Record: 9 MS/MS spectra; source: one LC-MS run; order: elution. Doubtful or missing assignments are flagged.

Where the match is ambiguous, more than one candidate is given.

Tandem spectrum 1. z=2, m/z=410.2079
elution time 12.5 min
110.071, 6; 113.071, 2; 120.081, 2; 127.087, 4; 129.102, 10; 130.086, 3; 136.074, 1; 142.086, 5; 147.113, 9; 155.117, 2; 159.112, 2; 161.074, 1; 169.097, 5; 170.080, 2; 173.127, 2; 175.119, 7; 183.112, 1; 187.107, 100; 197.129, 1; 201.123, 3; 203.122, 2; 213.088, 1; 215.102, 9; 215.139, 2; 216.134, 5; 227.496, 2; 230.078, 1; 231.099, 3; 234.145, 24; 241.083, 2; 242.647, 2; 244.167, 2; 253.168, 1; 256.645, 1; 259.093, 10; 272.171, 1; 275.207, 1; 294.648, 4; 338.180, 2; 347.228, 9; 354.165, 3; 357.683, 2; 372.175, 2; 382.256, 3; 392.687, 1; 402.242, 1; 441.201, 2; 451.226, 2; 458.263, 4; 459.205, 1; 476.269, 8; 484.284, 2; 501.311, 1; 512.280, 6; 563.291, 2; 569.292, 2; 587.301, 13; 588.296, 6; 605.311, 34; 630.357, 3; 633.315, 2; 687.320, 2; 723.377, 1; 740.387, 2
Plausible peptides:
  DVEELSK 0.99
Backbone bonds with an ion: 5 of 6; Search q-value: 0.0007; Species: Bos taurus; Neutral mass: 818.401 Da
What each peak is:
110.071, 6 "?"; 113.071, 2 "?"; 120.081, 2 "?"; 127.087, 4 "?"; 129.102, 10 "y1-H2O"; 130.086, 3 "y1-NH3"; 136.074, 1 "?"; 142.086, 5 "?"; 147.113, 9 "y1"; 155.117, 2 "?"; 159.112, 2 "?"; 161.074, 1 "?"; 169.097, 5 "?"; 170.080, 2 "?"; 173.127, 2 "int. LS-CO"; 175.119, 7 "?"; 183.112, 1 "int. LS-H2O"; 187.107, 100 "a2"; 197.129, 1 "?"; 201.123, 3 "int. LS"; 203.122, 2 "?"; 213.088, 1 "?"; 215.102, 9 "b2"; 215.139, 2 "?"; 216.134, 5 "y2-H2O"; 227.496, 2 "?"; 230.078, 1 "?"; 231.099, 3 "int. EE-CO"; 234.145, 24 "y2"; 241.083, 2 "int. EE-H2O"; 242.647, 2 "?"; 244.167, 2 "?"; 253.168, 1 "?"; 256.645, 1 "?"; 259.093, 10 "int. EE"; 272.171, 1 "?"; 275.207, 1 "?"; 294.648, 4 "y5-NH3++"; 338.180, 2 "?"; 347.228, 9 "y3"; 354.165, 3 "int. EEL-H2O"; 357.683, 2 "?"; 372.175, 2 "int. EEL"; 382.256, 3 "?"; 392.687, 1 "?"; 402.242, 1 "?"; 441.201, 2 "?"; 451.226, 2 "?"; 458.263, 4 "y4-H2O"; 459.205, 1 "int. EELS"; 476.269, 8 "y4"; 484.284, 2 "?"; 501.311, 1 "?"; 512.280, 6 "?"; 563.291, 2 "?"; 569.292, 2 "?"; 587.301, 13 "y5-H2O"; 588.296, 6 "?"; 605.311, 34 "y5"; 630.357, 3 "?"; 633.315, 2 "?"; 687.320, 2 "?"; 723.377, 1 "?"; 740.387, 2 "?"

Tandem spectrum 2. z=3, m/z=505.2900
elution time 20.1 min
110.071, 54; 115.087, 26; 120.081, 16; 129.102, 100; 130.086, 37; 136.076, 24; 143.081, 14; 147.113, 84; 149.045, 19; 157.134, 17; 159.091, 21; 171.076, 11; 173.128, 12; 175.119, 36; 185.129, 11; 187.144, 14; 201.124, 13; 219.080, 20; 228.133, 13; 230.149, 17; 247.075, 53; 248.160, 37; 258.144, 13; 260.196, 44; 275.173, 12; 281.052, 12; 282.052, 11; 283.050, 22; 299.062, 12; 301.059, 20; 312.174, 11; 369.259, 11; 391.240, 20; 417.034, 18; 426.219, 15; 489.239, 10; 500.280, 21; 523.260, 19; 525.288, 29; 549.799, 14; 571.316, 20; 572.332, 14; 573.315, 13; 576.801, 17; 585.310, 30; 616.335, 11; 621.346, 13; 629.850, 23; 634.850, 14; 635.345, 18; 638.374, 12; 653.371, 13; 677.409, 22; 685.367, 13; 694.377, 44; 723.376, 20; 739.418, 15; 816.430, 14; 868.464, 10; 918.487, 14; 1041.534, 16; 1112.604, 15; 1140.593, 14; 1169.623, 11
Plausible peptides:
  AAILNLHQHLQQK 0.99
Backbone bonds with an ion: 7 of 12; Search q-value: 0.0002; Species: Bos taurus; Neutral mass: 1512.848 Da
What each peak is:
110.071, 54 "immonium H"; 115.087, 26 "a2"; 120.081, 16 "?"; 129.102, 100 "y1-H2O"; 130.086, 37 "y1-NH3"; 136.076, 24 "?"; 143.081, 14 "b2"; 147.113, 84 "y1"; 149.045, 19 "?"; 157.134, 17 "?"; 159.091, 21 "?"; 171.076, 11 "?"; 173.128, 12 "?"; 175.119, 36 "?"; 185.129, 11 "?"; 187.144, 14 "?"; 201.124, 13 "?"; 219.080, 20 "?"; 228.133, 13 "?"; 230.149, 17 "?"; 247.075, 53 "?"; 248.160, 37 "?"; 258.144, 13 "y2-NH3"; 260.196, 44 "?"; 275.173, 12 "y2"; 281.052, 12 "?"; 282.052, 11 "?"; 283.050, 22 "?"; 299.062, 12 "?"; 301.059, 20 "?"; 312.174, 11 "?"; 369.259, 11 "?"; 391.240, 20 "?"; 417.034, 18 "?"; 426.219, 15 "?"; 489.239, 10 "?"; 500.280, 21 "?"; 523.260, 19 "?"; 525.288, 29 "?"; 549.799, 14 "?"; 571.316, 20 "?"; 572.332, 14 "?"; 573.315, 13 "y9++"; 576.801, 17 "?"; 585.310, 30 "?"; 616.335, 11 "?"; 621.346, 13 "y10-NH3++"; 629.850, 23 "y10++"; 634.850, 14 "?"; 635.345, 18 "?"; 638.374, 12 "?"; 653.371, 13 "y5"; 677.409, 22 "?"; 685.367, 13 "?"; 694.377, 44 "?"; 723.376, 20 "?"; 739.418, 15 "?"; 816.430, 14 "?"; 868.464, 10 "?"; 918.487, 14 "y7"; 1041.534, 16 "?"; 1112.604, 15 "?"; 1140.593, 14 "?"; 1169.623, 11 "?"

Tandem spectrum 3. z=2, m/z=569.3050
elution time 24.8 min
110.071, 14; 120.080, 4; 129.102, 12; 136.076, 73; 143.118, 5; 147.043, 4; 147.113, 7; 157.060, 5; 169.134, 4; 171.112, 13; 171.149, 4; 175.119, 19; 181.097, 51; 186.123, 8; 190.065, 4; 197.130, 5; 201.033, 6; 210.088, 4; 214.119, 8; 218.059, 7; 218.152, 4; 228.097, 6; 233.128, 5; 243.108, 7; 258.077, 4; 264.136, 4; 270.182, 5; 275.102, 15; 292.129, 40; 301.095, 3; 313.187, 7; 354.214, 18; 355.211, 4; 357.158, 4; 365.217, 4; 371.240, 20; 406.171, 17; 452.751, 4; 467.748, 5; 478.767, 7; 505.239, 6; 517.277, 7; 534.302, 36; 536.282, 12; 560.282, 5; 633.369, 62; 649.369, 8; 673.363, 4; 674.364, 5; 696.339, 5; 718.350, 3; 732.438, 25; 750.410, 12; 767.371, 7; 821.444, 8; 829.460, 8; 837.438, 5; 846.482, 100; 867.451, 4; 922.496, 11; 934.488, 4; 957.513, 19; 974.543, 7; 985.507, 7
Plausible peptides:
  YQNVVYPVR 0.99
Backbone bonds with an ion: 7 of 8; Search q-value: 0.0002; Species: Bos taurus; Neutral mass: 1136.595 Da
What each peak is:
110.071, 14 "?"; 120.080, 4 "?"; 129.102, 12 "?"; 136.076, 73 "immonium Y"; 143.118, 5 "?"; 147.043, 4 "?"; 147.113, 7 "?"; 157.060, 5 "?"; 169.134, 4 "int. PV-CO"; 171.112, 13 "?"; 171.149, 4 "?"; 175.119, 19 "y1"; 181.097, 51 "?"; 186.123, 8 "int. NV-CO"; 190.065, 4 "?"; 197.130, 5 "int. PV"; 201.033, 6 "?"; 210.088, 4 "?"; 214.119, 8 "int. NV"; 218.059, 7 "?"; 218.152, 4 "?"; 228.097, 6 "?"; 233.128, 5 "?"; 243.108, 7 "int. QN"; 258.077, 4 "?"; 264.136, 4 "a2"; 270.182, 5 "?"; 275.102, 15 "b2-NH3"; 292.129, 40 "b2"; 301.095, 3 "?"; 313.187, 7 "int. NVV"; 354.214, 18 "y3-NH3"; 355.211, 4 "?"; 357.158, 4 "?"; 365.217, 4 "?"; 371.240, 20 "y3"; 406.171, 17 "b3"; 452.751, 4 "?"; 467.748, 5 "?"; 478.767, 7 "?"; 505.239, 6 "b4"; 517.277, 7 "y4-NH3"; 534.302, 36 "y4"; 536.282, 12 "?"; 560.282, 5 "?"; 633.369, 62 "y5"; 649.369, 8 "?"; 673.363, 4 "?"; 674.364, 5 "?"; 696.339, 5 "?"; 718.350, 3 "?"; 732.438, 25 "y6"; 750.410, 12 "?"; 767.371, 7 "b6"; 821.444, 8 "?"; 829.460, 8 "y7-NH3"; 837.438, 5 "?"; 846.482, 100 "y7"; 867.451, 4 "?"; 922.496, 11 "?"; 934.488, 4 "?"; 957.513, 19 "y8-NH3"; 974.543, 7 "y8"; 985.507, 7 "?"
Another precursor seems to contribute: GC(cam)TATLGNFAK [z=2] - y1 147.113, b2 218.059, y2 218.152, y3 365.217, y5 536.282, y6 649.369, y7 750.410, y8 821.444, y9 922.496

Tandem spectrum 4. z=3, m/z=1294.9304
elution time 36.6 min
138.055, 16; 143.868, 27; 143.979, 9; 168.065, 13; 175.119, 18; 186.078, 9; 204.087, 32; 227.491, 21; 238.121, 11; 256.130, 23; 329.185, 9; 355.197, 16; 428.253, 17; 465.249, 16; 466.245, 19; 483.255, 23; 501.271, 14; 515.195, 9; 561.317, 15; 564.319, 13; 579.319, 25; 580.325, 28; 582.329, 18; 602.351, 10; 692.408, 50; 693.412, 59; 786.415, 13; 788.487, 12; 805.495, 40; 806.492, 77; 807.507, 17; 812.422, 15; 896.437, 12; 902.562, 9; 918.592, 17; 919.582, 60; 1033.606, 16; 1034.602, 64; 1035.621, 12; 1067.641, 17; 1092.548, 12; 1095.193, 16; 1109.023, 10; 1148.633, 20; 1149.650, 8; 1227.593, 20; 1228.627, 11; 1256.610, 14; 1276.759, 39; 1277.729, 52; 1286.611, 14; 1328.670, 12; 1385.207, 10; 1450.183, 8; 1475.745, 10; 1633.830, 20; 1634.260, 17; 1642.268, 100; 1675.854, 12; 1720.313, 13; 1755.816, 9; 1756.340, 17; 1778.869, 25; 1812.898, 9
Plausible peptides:
  ATTVAGVPC(cam)QEWAAQEPHHHSIFTPETNPQSGLER 0.90
Backbone bonds with an ion: 13 of 34; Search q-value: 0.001; Species: Bos taurus; Neutral mass: 3881.769 Da
What each peak is:
138.055, 16 "?"; 143.868, 27 "?"; 143.979, 9 "?"; 168.065, 13 "?"; 175.119, 18 "y1"; 186.078, 9 "?"; 204.087, 32 "?"; 227.491, 21 "?"; 238.121, 11 "?"; 256.130, 23 "b3-H2O"; 329.185, 9 "int. TVAG"; 355.197, 16 "b4-H2O"; 428.253, 17 "?"; 465.249, 16 "?"; 466.245, 19 "?"; 483.255, 23 "b6-H2O"; 501.271, 14 "b6"; 515.195, 9 "int. PC(cam)QE"; 561.317, 15 "?"; 564.319, 13 "?"; 579.319, 25 "?"; 580.325, 28 "?"; 582.329, 18 "b7-H2O"; 602.351, 10 "?"; 692.408, 50 "?"; 693.412, 59 "?"; 786.415, 13 "y7"; 788.487, 12 "?"; 805.495, 40 "?"; 806.492, 77 "?"; 807.507, 17 "?"; 812.422, 15 "?"; 896.437, 12 "?"; 902.562, 9 "?"; 918.592, 17 "?"; 919.582, 60 "?"; 1033.606, 16 "?"; 1034.602, 64 "?"; 1035.621, 12 "?"; 1067.641, 17 "?"; 1092.548, 12 "y19++"; 1095.193, 16 "?"; 1109.023, 10 "?"; 1148.633, 20 "?"; 1149.650, 8 "?"; 1227.593, 20 "y11"; 1228.627, 11 "?"; 1256.610, 14 "y22++"; 1276.759, 39 "?"; 1277.729, 52 "?"; 1286.611, 14 "?"; 1328.670, 12 "y12"; 1385.207, 10 "?"; 1450.183, 8 "?"; 1475.745, 10 "y13"; 1633.830, 20 "?"; 1634.260, 17 "?"; 1642.268, 100 "y28++"; 1675.854, 12 "y15"; 1720.313, 13 "y30++"; 1755.816, 9 "y31++"; 1756.340, 17 "?"; 1778.869, 25 "?"; 1812.898, 9 "y16"

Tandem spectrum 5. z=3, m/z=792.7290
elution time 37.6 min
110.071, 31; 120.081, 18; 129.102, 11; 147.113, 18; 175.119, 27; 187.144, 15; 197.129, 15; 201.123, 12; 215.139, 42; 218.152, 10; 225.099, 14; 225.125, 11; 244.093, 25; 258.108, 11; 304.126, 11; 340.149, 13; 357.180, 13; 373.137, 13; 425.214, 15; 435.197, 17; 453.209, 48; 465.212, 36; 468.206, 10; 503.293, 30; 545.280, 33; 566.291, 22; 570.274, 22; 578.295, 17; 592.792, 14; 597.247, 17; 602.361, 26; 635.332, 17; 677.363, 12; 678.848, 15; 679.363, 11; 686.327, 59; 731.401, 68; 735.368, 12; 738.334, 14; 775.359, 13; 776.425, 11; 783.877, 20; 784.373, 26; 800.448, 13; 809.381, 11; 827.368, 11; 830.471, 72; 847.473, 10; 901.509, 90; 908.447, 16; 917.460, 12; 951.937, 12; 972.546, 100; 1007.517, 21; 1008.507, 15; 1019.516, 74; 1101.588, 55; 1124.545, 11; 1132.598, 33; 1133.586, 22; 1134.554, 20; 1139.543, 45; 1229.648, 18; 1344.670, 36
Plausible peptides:
  AHSLMELSSPALPSGSPHLDSSR 0.60
Neutral mass: 2375.165 Da
What each peak is:
110.071, 31 "immonium H"; 120.081, 18 "?"; 129.102, 11 "?"; 147.113, 18 "?"; 175.119, 27 "y1"; 187.144, 15 "?"; 197.129, 15 "?"; 201.123, 12 "?"; 215.139, 42 "?"; 218.152, 10 "?"; 225.099, 14 "?"; 225.125, 11 "?"; 244.093, 25 "?"; 258.108, 11 "?"; 304.126, 11 "?"; 340.149, 13 "?"; 357.180, 13 "?"; 373.137, 13 "?"; 425.214, 15 "?"; 435.197, 17 "?"; 453.209, 48 "?"; 465.212, 36 "?"; 468.206, 10 "?"; 503.293, 30 "?"; 545.280, 33 "?"; 566.291, 22 "?"; 570.274, 22 "y11++"; 578.295, 17 "?"; 592.792, 14 "?"; 597.247, 17 "?"; 602.361, 26 "?"; 635.332, 17 "?"; 677.363, 12 "?"; 678.848, 15 "?"; 679.363, 11 "?"; 686.327, 59 "?"; 731.401, 68 "?"; 735.368, 12 "?"; 738.334, 14 "?"; 775.359, 13 "?"; 776.425, 11 "?"; 783.877, 20 "?"; 784.373, 26 "?"; 800.448, 13 "?"; 809.381, 11 "?"; 827.368, 11 "?"; 830.471, 72 "?"; 847.473, 10 "?"; 901.509, 90 "?"; 908.447, 16 "?"; 917.460, 12 "?"; 951.937, 12 "?"; 972.546, 100 "?"; 1007.517, 21 "?"; 1008.507, 15 "?"; 1019.516, 74 "?"; 1101.588, 55 "?"; 1124.545, 11 "b11"; 1132.598, 33 "?"; 1133.586, 22 "?"; 1134.554, 20 "?"; 1139.543, 45 "y11"; 1229.648, 18 "?"; 1344.670, 36 "?"

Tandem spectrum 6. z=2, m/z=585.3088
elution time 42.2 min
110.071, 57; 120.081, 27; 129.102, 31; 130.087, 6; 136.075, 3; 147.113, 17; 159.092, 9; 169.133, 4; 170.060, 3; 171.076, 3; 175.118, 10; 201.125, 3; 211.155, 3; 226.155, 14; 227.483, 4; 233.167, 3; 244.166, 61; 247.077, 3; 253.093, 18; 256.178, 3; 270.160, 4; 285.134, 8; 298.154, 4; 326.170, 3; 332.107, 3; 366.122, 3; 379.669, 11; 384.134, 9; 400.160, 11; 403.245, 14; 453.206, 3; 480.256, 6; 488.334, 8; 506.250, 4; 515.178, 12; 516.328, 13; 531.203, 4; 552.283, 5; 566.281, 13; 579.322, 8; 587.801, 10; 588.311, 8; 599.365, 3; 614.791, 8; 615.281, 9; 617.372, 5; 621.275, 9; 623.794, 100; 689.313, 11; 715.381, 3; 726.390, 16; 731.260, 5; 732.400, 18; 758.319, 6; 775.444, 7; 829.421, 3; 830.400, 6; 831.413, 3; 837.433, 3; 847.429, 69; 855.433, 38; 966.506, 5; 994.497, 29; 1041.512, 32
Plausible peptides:
  KWEFVSAFR 0.99
Backbone bonds with an ion: 6 of 8; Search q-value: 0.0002; Neutral mass: 1168.603 Da
What each peak is:
110.071, 57 "?"; 120.081, 27 "immonium F"; 129.102, 31 "?"; 130.087, 6 "?"; 136.075, 3 "?"; 147.113, 17 "?"; 159.092, 9 "immonium W"; 169.133, 4 "?"; 170.060, 3 "?"; 171.076, 3 "?"; 175.118, 10 "y1"; 201.125, 3 "?"; 211.155, 3 "?"; 226.155, 14 "?"; 227.483, 4 "?"; 233.167, 3 "?"; 244.166, 61 "?"; 247.077, 3 "?"; 253.093, 18 "?"; 256.178, 3 "?"; 270.160, 4 "?"; 285.134, 8 "?"; 298.154, 4 "b2-NH3"; 326.170, 3 "?"; 332.107, 3 "?"; 366.122, 3 "?"; 379.669, 11 "?"; 384.134, 9 "?"; 400.160, 11 "?"; 403.245, 14 "?"; 453.206, 3 "?"; 480.256, 6 "y4"; 488.334, 8 "?"; 506.250, 4 "?"; 515.178, 12 "?"; 516.328, 13 "?"; 531.203, 4 "?"; 552.283, 5 "?"; 566.281, 13 "?"; 579.322, 8 "y5"; 587.801, 10 "?"; 588.311, 8 "?"; 599.365, 3 "?"; 614.791, 8 "?"; 615.281, 9 "?"; 617.372, 5 "?"; 621.275, 9 "?"; 623.794, 100 "?"; 689.313, 11 "?"; 715.381, 3 "?"; 726.390, 16 "y6"; 731.260, 5 "?"; 732.400, 18 "?"; 758.319, 6 "?"; 775.444, 7 "?"; 829.421, 3 "?"; 830.400, 6 "?"; 831.413, 3 "?"; 837.433, 3 "?"; 847.429, 69 "?"; 855.433, 38 "y7"; 966.506, 5 "?"; 994.497, 29 "?"; 1041.512, 32 "y8"
Another precursor seems to contribute: RVFITDDFHDMMPK [z=3] - y1 147.113, y2 244.166, b2 256.178, b3 403.245, b4 516.328, b5 617.372, y5 621.275, b6 732.400, b7 847.429, b8 994.497

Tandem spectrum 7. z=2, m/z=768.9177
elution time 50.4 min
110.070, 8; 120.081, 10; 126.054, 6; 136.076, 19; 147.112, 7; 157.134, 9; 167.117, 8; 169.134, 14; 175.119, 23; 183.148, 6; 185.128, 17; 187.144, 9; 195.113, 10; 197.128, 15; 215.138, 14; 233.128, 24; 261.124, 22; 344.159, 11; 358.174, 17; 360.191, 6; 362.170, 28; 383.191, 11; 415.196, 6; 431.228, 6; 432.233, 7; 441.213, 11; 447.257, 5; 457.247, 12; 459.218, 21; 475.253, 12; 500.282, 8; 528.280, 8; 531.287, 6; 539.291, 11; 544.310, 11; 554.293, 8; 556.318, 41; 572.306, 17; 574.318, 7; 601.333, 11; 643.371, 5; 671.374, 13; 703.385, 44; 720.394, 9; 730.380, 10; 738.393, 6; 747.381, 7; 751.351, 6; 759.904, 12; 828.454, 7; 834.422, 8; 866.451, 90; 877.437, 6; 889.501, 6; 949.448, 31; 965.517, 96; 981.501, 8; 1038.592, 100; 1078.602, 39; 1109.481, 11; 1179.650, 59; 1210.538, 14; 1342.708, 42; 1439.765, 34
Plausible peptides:
  PPYTIVYFPVQGR 0.99
Backbone bonds with an ion: 9 of 12; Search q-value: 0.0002; Neutral mass: 1535.821 Da
What each peak is:
110.070, 8 "?"; 120.081, 10 "immonium F"; 126.054, 6 "?"; 136.076, 19 "immonium Y"; 147.112, 7 "?"; 157.134, 9 "?"; 167.117, 8 "a2"; 169.134, 14 "int. PV-CO"; 175.119, 23 "y1"; 183.148, 6 "?"; 185.128, 17 "?"; 187.144, 9 "int. TI-CO"; 195.113, 10 "b2"; 197.128, 15 "int. PV"; 215.138, 14 "int. TI"; 233.128, 24 "int. PY-CO"; 261.124, 22 "int. PY"; 344.159, 11 "int. PYT-H2O"; 358.174, 17 "b3"; 360.191, 6 "?"; 362.170, 28 "int. PYT"; 383.191, 11 "?"; 415.196, 6 "?"; 431.228, 6 "a4"; 432.233, 7 "?"; 441.213, 11 "b4-H2O"; 447.257, 5 "?"; 457.247, 12 "?"; 459.218, 21 "b4"; 475.253, 12 "int. PYTI"; 500.282, 8 "?"; 528.280, 8 "?"; 531.287, 6 "y9-NH3++"; 539.291, 11 "y5-NH3"; 544.310, 11 "a5"; 554.293, 8 "b5-H2O"; 556.318, 41 "y5"; 572.306, 17 "b5"; 574.318, 7 "int. PYTIV"; 601.333, 11 "?"; 643.371, 5 "?"; 671.374, 13 "b6"; 703.385, 44 "y6"; 720.394, 9 "?"; 730.380, 10 "?"; 738.393, 6 "?"; 747.381, 7 "?"; 751.351, 6 "?"; 759.904, 12 "precursor-H2O++"; 828.454, 7 "?"; 834.422, 8 "?"; 866.451, 90 "y7"; 877.437, 6 "?"; 889.501, 6 "?"; 949.448, 31 "?"; 965.517, 96 "y8"; 981.501, 8 "b8"; 1038.592, 100 "?"; 1078.602, 39 "y9"; 1109.481, 11 "?"; 1179.650, 59 "y10"; 1210.538, 14 "?"; 1342.708, 42 "y11"; 1439.765, 34 "y12"

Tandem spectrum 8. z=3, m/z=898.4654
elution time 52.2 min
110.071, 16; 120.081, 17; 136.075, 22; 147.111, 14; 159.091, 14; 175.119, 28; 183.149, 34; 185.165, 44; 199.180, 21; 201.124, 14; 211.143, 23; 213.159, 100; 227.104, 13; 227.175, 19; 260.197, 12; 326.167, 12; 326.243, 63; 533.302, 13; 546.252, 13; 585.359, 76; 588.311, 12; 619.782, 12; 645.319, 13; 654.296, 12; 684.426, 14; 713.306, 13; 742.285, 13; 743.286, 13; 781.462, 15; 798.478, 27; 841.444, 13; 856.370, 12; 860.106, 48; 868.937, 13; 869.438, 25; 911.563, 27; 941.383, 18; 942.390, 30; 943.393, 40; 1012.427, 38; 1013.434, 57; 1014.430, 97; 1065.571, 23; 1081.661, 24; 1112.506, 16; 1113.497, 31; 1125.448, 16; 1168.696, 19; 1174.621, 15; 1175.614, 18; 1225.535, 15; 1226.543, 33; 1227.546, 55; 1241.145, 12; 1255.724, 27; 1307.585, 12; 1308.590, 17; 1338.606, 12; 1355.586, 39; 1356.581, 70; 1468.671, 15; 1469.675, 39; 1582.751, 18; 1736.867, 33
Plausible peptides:
  GASISHC(cam)PNSNLSLSSGLLNVPEVLK 0.90
Backbone bonds with an ion: 11 of 25; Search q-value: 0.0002; Species: Bos taurus; Neutral mass: 2692.374 Da
What each peak is:
110.071, 16 "immonium H"; 120.081, 17 "?"; 136.075, 22 "?"; 147.111, 14 "y1"; 159.091, 14 "?"; 175.119, 28 "?"; 183.149, 34 "?"; 185.165, 44 "?"; 199.180, 21 "?"; 201.124, 14 "?"; 211.143, 23 "?"; 213.159, 100 "?"; 227.104, 13 "?"; 227.175, 19 "?"; 260.197, 12 "y2"; 326.167, 12 "?"; 326.243, 63 "?"; 533.302, 13 "?"; 546.252, 13 "?"; 585.359, 76 "y5"; 588.311, 12 "?"; 619.782, 12 "b12++"; 645.319, 13 "?"; 654.296, 12 "b13-H2O++"; 684.426, 14 "y6"; 713.306, 13 "b7"; 742.285, 13 "?"; 743.286, 13 "?"; 781.462, 15 "?"; 798.478, 27 "y7"; 841.444, 13 "?"; 856.370, 12 "?"; 860.106, 48 "?"; 868.937, 13 "?"; 869.438, 25 "?"; 911.563, 27 "y8"; 941.383, 18 "?"; 942.390, 30 "?"; 943.393, 40 "?"; 1012.427, 38 "?"; 1013.434, 57 "?"; 1014.430, 97 "?"; 1065.571, 23 "?"; 1081.661, 24 "y10"; 1112.506, 16 "?"; 1113.497, 31 "?"; 1125.448, 16 "?"; 1168.696, 19 "y11"; 1174.621, 15 "?"; 1175.614, 18 "?"; 1225.535, 15 "?"; 1226.543, 33 "?"; 1227.546, 55 "?"; 1241.145, 12 "?"; 1255.724, 27 "y12"; 1307.585, 12 "b13-H2O"; 1308.590, 17 "b13-H2O isotope"; 1338.606, 12 "?"; 1355.586, 39 "?"; 1356.581, 70 "?"; 1468.671, 15 "?"; 1469.675, 39 "?"; 1582.751, 18 "?"; 1736.867, 33 "?"

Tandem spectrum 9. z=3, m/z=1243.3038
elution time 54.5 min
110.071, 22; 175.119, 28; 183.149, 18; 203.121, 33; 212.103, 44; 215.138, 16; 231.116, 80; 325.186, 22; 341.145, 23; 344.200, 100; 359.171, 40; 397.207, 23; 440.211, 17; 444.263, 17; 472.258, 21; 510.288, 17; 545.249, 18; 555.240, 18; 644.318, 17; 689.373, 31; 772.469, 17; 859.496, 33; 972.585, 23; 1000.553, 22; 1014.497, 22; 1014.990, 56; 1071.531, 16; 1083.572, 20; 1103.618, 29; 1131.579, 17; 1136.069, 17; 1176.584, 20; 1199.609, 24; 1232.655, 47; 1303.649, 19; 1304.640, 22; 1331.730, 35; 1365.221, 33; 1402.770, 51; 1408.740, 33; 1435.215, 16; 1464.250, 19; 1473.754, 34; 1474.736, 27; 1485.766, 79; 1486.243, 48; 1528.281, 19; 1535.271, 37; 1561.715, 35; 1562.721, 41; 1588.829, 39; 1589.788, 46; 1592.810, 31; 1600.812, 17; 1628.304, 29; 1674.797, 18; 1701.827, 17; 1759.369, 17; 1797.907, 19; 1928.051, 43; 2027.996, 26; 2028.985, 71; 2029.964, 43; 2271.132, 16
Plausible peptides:
  ELATLQQQSPEHSLTHPELSVAVEMLSSVALINR 0.90
Backbone bonds with an ion: 13 of 33; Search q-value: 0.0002; Species: Bos taurus; Neutral mass: 3726.890 Da
What each peak is:
110.071, 22 "immonium H"; 175.119, 28 "y1"; 183.149, 18 "?"; 203.121, 33 "?"; 212.103, 44 "?"; 215.138, 16 "a2"; 231.116, 80 "?"; 325.186, 22 "?"; 341.145, 23 "?"; 344.200, 100 "?"; 359.171, 40 "?"; 397.207, 23 "b4-H2O"; 440.211, 17 "?"; 444.263, 17 "?"; 472.258, 21 "?"; 510.288, 17 "b5-H2O"; 545.249, 18 "?"; 555.240, 18 "?"; 644.318, 17 "?"; 689.373, 31 "?"; 772.469, 17 "y7"; 859.496, 33 "y8"; 972.585, 23 "y9"; 1000.553, 22 "?"; 1014.497, 22 "?"; 1014.990, 56 "?"; 1071.531, 16 "?"; 1083.572, 20 "y20++"; 1103.618, 29 "y10"; 1131.579, 17 "?"; 1136.069, 17 "?"; 1176.584, 20 "?"; 1199.609, 24 "?"; 1232.655, 47 "y11"; 1303.649, 19 "?"; 1304.640, 22 "b24-NH3++"; 1331.730, 35 "y12"; 1365.221, 33 "y25++"; 1402.770, 51 "y13"; 1408.740, 33 "y26++"; 1435.215, 16 "b26++"; 1464.250, 19 "y27-NH3++"; 1473.754, 34 "?"; 1474.736, 27 "?"; 1485.766, 79 "?"; 1486.243, 48 "?"; 1528.281, 19 "y28-NH3++"; 1535.271, 37 "?"; 1561.715, 35 "?"; 1562.721, 41 "?"; 1588.829, 39 "?"; 1589.788, 46 "?"; 1592.810, 31 "?"; 1600.812, 17 "y29++"; 1628.304, 29 "?"; 1674.797, 18 "?"; 1701.827, 17 "?"; 1759.369, 17 "?"; 1797.907, 19 "?"; 1928.051, 43 "y18"; 2027.996, 26 "?"; 2028.985, 71 "?"; 2029.964, 43 "?"; 2271.132, 16 "?"

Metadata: Taxon: Bos taurus. Sample details: strain: Holstein; material: rumen epithelium. The enzyme used for digestion was trypsin. Fragment spectra were generated by HCD and measured on Q Exactive HF.